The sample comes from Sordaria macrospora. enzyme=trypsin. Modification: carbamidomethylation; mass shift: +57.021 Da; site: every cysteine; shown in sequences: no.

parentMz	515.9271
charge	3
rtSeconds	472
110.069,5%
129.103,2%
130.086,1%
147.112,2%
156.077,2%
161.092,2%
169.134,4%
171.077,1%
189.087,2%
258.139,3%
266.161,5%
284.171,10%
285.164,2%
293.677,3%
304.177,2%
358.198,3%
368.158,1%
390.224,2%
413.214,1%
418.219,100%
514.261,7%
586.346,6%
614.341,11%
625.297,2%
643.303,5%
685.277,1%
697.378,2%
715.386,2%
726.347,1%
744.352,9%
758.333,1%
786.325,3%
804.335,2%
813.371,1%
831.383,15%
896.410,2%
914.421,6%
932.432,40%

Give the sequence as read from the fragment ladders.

The precursor ion at m/z 515.9271 carries charge 3+, so its neutral mass is 1544.759 Da.

y series, reading in from the C-terminus, initial value water plus a proton (19.018):
y1 147.112: +128.094 = K
y2 284.171: +137.059 = H
y3 413.214: +129.043 = E
y4 514.261: +101.047 = T
y5 643.303: +129.042 = E
y6 744.352: +101.049 = T
y7 831.383: +87.031 = S
y8 932.432: +101.049 = T
Last y -> MH+ (whole peptide): 613.33 = unidentified residues

b series, read from the N-terminus, beginning at a proton (1.007):
b2 304.177: +303.170 = a gap, perhaps F + R
b3 418.219: +114.042 = N
b5 614.341: +196.122 = a gap, perhaps P + V
b6 715.386: +101.045 = T

What the steps support is [gap 303.170]N[gap 196.122]TSTETEHK; they leave the rest open.

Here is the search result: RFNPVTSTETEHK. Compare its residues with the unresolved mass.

RF accounts for the 303.170 gap (calc. 303.170).
PV accounts for the 196.122 gap (calc. 196.121).
Peptide mass: 1544.758 Da (calculated).

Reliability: 99%
Peak annotations:
- imm(H), 110.07
- y1-H2O, 129.10
- y1-NH3, 130.09
- y1, 147.11
- int TS-CO, 161.09
- int TS-H2O, 171.08
- int TS, 189.09
- b4++, 258.14
- y2-H2O, 266.16
- y2, 284.17
- b2, 304.18
- b6++, 358.20
- int TEH, 368.16
- a3, 390.22
- y3, 413.21
- b3, 418.22
- y4, 514.26
- a5, 586.35
- b5, 614.34
- y5-H2O, 625.30
- y5, 643.30
- b6-H2O, 697.38
- b6, 715.39
- y6-H2O, 726.35
- y6, 744.35
- y7-H2O, 813.37
- y7, 831.38
- y8-H2O, 914.42
- y8, 932.43